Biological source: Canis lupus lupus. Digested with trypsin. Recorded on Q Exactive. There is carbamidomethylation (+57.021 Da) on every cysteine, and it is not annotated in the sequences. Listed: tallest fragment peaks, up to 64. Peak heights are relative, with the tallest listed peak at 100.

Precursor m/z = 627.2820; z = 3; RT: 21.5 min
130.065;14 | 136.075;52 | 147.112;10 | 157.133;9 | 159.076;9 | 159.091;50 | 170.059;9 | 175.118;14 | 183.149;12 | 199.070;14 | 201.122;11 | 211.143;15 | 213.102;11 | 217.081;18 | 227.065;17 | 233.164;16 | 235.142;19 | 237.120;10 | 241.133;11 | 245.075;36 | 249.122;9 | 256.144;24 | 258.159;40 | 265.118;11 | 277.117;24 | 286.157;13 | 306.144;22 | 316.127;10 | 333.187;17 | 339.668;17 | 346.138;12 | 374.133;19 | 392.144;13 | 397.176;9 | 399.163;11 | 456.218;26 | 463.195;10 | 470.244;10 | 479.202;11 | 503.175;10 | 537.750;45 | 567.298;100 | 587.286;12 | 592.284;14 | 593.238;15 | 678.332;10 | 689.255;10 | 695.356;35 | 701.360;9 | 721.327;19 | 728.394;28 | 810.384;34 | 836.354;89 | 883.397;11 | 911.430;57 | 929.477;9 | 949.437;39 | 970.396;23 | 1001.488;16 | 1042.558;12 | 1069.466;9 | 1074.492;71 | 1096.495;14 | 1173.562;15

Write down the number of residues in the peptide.
Its length is 15 residues.

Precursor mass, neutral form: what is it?
1878.824 Da, where the mass equals 3 times (m/z − 1.00728).

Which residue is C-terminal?
Residue: arginine (R).

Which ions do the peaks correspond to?
136.075 imm(Y)
159.076 internal AS
159.091 imm(W)
175.118 y1+
217.081 a2+
227.065 b2-H2O+
237.120 internal YT-CO
245.075 b2+
249.122 internal FE-CO
265.118 internal YT
277.117 internal FE
316.127 internal EW
333.187 y3+
339.668 y6-NH3++
374.133 b3-H2O+
392.144 b3+
456.218 y8++
463.195 internal FEW
470.244 y4+
503.175 b4-H2O+
537.750 y9++
567.298 y5+
587.286 y10++
678.332 y6-NH3+
689.255 b5-H2O+
695.356 y6+
810.384 y7+
911.430 y8+
1074.492 y9+
1173.562 y10+

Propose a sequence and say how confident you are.
EDFEWVYTDQPHASR, probability 99%

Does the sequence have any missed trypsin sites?
It has none.

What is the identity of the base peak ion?
The peak at m/z 567.298 is the ion y5+, which here means the last 5 residues (PHASR), charge 1+.